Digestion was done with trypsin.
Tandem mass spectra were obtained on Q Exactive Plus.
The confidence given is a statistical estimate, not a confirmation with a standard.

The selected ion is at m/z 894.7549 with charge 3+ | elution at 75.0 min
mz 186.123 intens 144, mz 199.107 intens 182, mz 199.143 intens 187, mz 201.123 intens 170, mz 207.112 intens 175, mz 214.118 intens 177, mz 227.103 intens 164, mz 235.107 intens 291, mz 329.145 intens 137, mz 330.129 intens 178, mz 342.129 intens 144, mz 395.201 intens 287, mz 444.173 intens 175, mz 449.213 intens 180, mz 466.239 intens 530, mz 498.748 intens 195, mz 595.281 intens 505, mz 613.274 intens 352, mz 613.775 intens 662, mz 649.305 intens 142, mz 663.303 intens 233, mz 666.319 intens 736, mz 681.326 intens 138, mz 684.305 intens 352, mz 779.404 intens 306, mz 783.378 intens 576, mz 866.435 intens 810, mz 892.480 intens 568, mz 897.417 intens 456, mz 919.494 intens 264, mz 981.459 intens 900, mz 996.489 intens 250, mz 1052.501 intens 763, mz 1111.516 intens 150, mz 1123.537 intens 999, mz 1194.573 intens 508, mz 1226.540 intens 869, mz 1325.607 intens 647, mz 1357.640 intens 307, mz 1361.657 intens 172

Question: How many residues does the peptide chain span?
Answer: Peptide length = 26 residues.

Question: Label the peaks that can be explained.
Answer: 395.201 y3 +GYR | 466.239 y4 +A | 595.281 y5 +E | 666.319 y6 +A | 779.404 y7 +L | 866.435 y8 +S | 981.459 y9 +D | 1052.501 y10 +A | 1123.537 y11 +A | 1194.573 y12 +A | 1357.640 y13 +Y | 613.274 b6 | 684.305 b7 +A | 783.378 b8 +V | 897.417 b9 +N | 449.213 b9++ | 996.489 b10 +V | 498.748 b10++ | 1111.516 b11 +D | 1226.540 b12 +D | 613.775 b12++ | 1325.607 b13 +V | 663.303 b13++ | 186.123 internal VN-CO | 201.123 internal SL | 207.112 internal YA-CO | 214.118 internal VN | 235.107 internal YA | 329.145 internal NVD | 330.129 internal VDD | 444.173 internal NVDD

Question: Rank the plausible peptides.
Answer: DGFGHVAVNVDDVYAAADSLAEAGYR
Match confidence: high